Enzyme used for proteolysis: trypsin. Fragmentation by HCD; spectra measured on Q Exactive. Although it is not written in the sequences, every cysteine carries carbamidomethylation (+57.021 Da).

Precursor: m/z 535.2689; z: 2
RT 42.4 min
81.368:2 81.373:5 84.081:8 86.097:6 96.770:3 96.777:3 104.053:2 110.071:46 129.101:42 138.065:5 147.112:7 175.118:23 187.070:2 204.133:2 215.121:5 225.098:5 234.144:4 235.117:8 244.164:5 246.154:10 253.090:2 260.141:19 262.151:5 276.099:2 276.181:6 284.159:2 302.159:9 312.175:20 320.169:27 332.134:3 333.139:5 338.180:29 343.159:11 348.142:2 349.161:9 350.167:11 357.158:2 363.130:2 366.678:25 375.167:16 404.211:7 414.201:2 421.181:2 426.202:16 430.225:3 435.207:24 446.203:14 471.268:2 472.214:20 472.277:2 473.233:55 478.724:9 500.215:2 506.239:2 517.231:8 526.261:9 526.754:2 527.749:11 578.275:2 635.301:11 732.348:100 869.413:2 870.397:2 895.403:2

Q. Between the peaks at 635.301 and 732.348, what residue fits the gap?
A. With a residue mass of 97.053, proline (P) matches the gap of 97.047.

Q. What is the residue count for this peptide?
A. The peptide has 9 residues.

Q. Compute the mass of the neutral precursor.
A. First m/z − 1.00728, then × 2: 1068.523 Da.

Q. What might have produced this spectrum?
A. LSHPGHEHR (99%)

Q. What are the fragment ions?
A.
* 86.097 = immonium L/I
* 110.071 = immonium H
* 175.118 = y1
* 225.098 = int SH
* 235.117 = int HP
* 312.175 = y2
* 320.169 = b3-H2O
* 338.180 = b3
* 366.678 = y6^2
* 421.181 = int PGHE
* 426.202 = y7-H2O^2
* 435.207 = y7^2
* 478.724 = y8^2
* 526.261 = precursor-H2O^2
* 526.754 = precursor-NH3^2
* 578.275 = y4
* 635.301 = y5
* 732.348 = y6
* 869.413 = y7
* 895.403 = b8

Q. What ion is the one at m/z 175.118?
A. m/z 175.118, ion y1, the last residue (R), charge 1+.

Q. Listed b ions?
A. b3 and b8.